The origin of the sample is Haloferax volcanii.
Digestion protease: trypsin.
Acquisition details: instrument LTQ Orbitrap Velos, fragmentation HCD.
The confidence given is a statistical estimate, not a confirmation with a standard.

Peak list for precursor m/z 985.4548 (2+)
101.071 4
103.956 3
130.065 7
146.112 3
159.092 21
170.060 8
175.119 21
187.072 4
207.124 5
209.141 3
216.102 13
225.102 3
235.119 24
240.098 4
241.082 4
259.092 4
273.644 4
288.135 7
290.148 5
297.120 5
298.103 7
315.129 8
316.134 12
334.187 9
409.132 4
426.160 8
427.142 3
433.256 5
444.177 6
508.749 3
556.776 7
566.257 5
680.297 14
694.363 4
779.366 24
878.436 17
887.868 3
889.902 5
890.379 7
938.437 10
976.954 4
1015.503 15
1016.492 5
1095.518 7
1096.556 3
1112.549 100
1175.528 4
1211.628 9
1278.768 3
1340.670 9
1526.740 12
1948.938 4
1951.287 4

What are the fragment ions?
  1112.549 y9
  235.119 PH internal
  779.366 y6
  159.092 Imm-W
  175.119 y1
  878.436 y7
  1015.503 y8
  680.297 y5
  1526.740 y13
  316.134 b2
  1211.628 y10
  334.187 VPH internal
  1340.670 y11
  315.129 EQG internal
  288.135 a2
  1095.518 y9-17
  556.776 y9^2
  290.148 y2
  889.902 b15-17^2
  433.256 VPHV internal
  566.257 y4
  297.120 EQG-18 internal
  207.124 PH-28 internal
  259.092 EE internal
  976.954 precursor-17^2
  101.071 Imm-Q
  241.082 EE-18 internal
  187.072 GE internal
  694.363 PHVVNF internal

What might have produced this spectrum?
WEQGEEVPHVVNFEDR
Assignment confidence: 99%